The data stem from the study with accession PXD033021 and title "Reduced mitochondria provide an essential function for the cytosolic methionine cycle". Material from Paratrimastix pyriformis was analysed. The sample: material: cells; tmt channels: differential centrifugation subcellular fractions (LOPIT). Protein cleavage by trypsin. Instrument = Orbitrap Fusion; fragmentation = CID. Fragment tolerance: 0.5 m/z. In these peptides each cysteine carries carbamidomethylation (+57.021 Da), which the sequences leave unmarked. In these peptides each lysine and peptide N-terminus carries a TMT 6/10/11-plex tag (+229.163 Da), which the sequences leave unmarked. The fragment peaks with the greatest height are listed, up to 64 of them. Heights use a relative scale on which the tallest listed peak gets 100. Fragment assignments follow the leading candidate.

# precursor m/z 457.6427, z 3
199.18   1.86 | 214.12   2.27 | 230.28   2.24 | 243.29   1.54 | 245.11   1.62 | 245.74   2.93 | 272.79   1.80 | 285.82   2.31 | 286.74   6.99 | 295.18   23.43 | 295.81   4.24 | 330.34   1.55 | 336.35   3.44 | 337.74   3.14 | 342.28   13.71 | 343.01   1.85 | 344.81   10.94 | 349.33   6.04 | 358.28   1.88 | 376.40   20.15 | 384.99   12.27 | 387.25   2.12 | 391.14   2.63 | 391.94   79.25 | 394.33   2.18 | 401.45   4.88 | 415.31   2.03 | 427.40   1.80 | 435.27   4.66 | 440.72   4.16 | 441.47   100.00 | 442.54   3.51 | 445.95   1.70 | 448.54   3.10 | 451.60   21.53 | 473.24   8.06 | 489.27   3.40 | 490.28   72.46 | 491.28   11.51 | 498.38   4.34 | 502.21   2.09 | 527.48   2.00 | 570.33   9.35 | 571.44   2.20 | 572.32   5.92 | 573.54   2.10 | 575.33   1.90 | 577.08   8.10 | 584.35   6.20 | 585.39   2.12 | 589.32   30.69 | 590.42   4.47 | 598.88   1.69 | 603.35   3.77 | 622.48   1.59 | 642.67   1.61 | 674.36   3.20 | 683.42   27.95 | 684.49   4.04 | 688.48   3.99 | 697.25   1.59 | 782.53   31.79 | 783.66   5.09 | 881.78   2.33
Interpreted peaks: 295.18 (y3^2), 342.28 (b4^2), 344.81 (y4^2), 376.40 (y1), 391.94 (b5^2), 401.45 (y5^2), 441.47 (b6^2), 451.60 (prec-18^3), 473.24 (y2-17), 490.28 (y2), 491.28 (y2+i), 570.33 (b3), 572.32 (y3-17), 589.32 (y3), 590.42 (y3+i), 683.42 (b4), 684.49 (b4+i), 688.48 (y4), 782.53 (b5), 783.66 (b5+i)
Candidate peptides:
  QVILVVNK | 99%
Modifications: only the fixed ones | Molecular formula: C58[13C]8H117N13[15N]2O15 | Monoisotopic mass: 1369.9063 Da | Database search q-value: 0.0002 | Precursor neutral mass: 1369.906 Da | Order not shown by the fragments: Q1-I3